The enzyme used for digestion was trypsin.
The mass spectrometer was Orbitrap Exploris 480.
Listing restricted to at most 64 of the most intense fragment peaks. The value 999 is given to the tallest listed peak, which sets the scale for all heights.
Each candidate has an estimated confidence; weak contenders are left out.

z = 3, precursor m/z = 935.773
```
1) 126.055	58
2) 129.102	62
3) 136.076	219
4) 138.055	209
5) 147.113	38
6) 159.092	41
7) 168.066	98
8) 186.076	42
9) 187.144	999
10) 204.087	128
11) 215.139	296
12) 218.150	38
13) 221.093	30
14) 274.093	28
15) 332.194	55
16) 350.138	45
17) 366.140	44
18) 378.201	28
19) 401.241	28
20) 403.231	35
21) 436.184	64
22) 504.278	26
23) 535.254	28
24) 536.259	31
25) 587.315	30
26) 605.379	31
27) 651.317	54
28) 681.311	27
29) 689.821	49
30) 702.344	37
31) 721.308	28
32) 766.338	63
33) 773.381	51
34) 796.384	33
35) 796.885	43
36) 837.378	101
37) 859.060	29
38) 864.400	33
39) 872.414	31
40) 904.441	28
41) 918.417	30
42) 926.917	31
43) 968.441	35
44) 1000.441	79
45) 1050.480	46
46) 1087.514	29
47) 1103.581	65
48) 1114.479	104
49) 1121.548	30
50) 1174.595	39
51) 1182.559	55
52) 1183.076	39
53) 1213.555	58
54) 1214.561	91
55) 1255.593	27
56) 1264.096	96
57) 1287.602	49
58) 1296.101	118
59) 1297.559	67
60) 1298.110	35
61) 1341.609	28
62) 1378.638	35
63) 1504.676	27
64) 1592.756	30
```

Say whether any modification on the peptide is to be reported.
Yep: oxidation on M19.

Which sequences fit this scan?
  TIYGEEEIKHTYQVNYADM[+15.9949]TANAK (confidence 99%)

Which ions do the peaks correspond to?
129.102 y_1-H2O
136.076 imm Y
147.113 y_1
187.144 a_2
215.139 b_2
218.150 y_2
221.093 internal YG
332.194 y_3
350.138 internal YGE
378.201 b_3
403.231 y_4
504.278 y_5
587.315 y_6-CH4SO
651.317 y_6
702.344 y_7-CH4SO
766.338 y_7
773.381 y_8-CH4SO
796.885 b_13(2+)
837.378 y_8
864.400 y_22(3+)
1000.441 y_9
1050.480 y_10-CH4SO
1114.479 y_10
1182.559 y_21-CH4SO(2+)
1213.555 y_11
1214.561 y_21(2+)
1264.096 y_22-CH4SO(2+)
1296.101 y_22(2+)
1341.609 y_12
1504.676 y_13
1592.756 b_13